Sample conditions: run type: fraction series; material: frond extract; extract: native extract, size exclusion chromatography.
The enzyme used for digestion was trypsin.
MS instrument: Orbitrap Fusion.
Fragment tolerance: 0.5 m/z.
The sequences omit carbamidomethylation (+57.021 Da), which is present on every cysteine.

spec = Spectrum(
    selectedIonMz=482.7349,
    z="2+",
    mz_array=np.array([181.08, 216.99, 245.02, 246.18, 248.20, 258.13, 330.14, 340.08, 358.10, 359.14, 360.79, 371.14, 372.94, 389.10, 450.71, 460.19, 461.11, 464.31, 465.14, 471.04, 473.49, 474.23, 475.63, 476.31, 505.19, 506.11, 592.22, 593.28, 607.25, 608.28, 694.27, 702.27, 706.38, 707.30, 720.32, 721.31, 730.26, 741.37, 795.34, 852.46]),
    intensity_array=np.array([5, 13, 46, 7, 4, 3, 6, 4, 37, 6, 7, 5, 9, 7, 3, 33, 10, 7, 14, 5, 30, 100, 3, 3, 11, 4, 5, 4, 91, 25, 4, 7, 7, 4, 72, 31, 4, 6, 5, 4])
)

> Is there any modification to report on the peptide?
Modifications to report: none.

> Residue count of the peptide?
8 residues.

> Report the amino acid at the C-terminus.
Lysine (K)

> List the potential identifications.
DEIFSPEK
ID confidence: probable, 95%
Other contenders: none

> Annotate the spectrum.
y4: 460.19
y5: 607.25
y6: 720.32
y6^2+: 360.79
b2: 245.02
b3: 358.10
b4: 505.19
b5: 592.22
y2-H2O: 258.13
y6-H2O: 702.27
b3-H2O: 340.08
a2: 216.99
a3: 330.14
p-H2O^2+: 473.49
b3 isotope: 359.14
y4 isotope: 461.11
b4 isotope: 506.11
y5 isotope: 608.28
y6 isotope: 721.31

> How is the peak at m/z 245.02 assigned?
Identity of m/z 245.02: b2 - the first 2 residues (DE), charge 1+.

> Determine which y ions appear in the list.
y4, y5 and y6.

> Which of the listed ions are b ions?
b2, b3, b4 and b5.

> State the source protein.
Lipoxygenase (KP509_07G087700, A0A8T2UK21), residues 244 to 251.